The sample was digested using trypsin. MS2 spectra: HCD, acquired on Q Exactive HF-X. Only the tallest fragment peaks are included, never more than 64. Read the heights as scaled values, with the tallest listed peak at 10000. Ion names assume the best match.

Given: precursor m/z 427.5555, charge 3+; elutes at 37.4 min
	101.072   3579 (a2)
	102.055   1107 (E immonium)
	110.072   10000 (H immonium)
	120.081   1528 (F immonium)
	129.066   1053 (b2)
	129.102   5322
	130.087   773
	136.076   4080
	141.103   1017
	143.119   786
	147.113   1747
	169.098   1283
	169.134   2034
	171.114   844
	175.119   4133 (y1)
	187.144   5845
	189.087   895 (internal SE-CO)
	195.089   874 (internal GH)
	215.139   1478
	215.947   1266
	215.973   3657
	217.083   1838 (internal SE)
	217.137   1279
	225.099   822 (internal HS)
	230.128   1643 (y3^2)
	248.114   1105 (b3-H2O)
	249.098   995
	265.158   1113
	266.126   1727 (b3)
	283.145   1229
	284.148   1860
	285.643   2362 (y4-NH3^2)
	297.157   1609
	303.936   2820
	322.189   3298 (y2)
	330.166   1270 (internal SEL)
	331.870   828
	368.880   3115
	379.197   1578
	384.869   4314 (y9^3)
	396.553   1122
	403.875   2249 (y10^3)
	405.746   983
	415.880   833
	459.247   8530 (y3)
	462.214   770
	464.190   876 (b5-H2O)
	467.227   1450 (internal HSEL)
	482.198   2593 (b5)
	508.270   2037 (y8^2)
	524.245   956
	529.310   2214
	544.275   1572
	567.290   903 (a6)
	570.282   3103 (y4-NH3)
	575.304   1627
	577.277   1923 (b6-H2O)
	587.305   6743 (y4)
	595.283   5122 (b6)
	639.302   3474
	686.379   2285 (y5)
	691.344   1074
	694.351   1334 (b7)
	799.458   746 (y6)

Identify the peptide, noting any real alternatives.
AGHSELVQHFR, high